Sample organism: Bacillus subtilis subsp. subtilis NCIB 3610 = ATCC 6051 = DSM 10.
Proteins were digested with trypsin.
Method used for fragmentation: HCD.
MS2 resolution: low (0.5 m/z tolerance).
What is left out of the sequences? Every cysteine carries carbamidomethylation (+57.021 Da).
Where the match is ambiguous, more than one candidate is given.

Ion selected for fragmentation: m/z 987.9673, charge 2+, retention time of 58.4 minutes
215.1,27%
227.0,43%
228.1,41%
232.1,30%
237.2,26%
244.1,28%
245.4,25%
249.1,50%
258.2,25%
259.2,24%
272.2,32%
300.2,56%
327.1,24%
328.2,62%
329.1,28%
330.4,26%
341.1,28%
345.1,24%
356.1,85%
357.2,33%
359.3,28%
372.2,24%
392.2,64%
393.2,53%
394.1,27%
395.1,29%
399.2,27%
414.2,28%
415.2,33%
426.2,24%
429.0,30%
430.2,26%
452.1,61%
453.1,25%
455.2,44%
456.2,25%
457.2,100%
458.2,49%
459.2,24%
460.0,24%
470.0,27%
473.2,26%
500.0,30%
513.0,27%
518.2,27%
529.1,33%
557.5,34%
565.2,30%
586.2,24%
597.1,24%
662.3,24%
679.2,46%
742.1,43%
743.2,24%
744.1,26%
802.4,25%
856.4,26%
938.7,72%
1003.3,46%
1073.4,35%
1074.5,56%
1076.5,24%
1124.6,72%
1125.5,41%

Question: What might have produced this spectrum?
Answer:
* YLDAMSGLWCVNIGYGR [99%]

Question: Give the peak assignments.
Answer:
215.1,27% [y2-NH3]
227.0,43% [?]
228.1,41% [?]
232.1,30% [y2]
237.2,26% [?]
244.1,28% [?]
245.4,25% [?]
249.1,50% [a2]
258.2,25% [?]
259.2,24% [?]
272.2,32% [?]
300.2,56% [?]
327.1,24% [?]
328.2,62% [?]
329.1,28% [?]
330.4,26% [?]
341.1,28% [?]
345.1,24% [?]
356.1,85% [?]
357.2,33% [?]
359.3,28% [?]
372.2,24% [?]
392.2,64% [b3]
393.2,53% [?]
394.1,27% [?]
395.1,29% [y3]
399.2,27% [?]
414.2,28% [?]
415.2,33% [?]
426.2,24% [?]
429.0,30% [?]
430.2,26% [?]
452.1,61% [y4]
453.1,25% [y4 M+1]
455.2,44% [?]
456.2,25% [?]
457.2,100% [?]
458.2,49% [?]
459.2,24% [?]
460.0,24% [?]
470.0,27% [y8(2+)]
473.2,26% [?]
500.0,30% [?]
513.0,27% [?]
518.2,27% [?]
529.1,33% [?]
557.5,34% [?]
565.2,30% [y5]
586.2,24% [?]
597.1,24% [?]
662.3,24% [y6-NH3]
679.2,46% [y6]
742.1,43% [?]
743.2,24% [?]
744.1,26% [?]
802.4,25% [?]
856.4,26% [?]
938.7,72% [y8]
1003.3,46% [?]
1073.4,35% [?]
1074.5,56% [?]
1076.5,24% [?]
1124.6,72% [y9]
1125.5,41% [y9 M+1]

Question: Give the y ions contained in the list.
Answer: y2, y3, y4, y5, y6, y8 and y9.

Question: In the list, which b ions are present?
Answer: b3.

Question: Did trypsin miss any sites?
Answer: None present.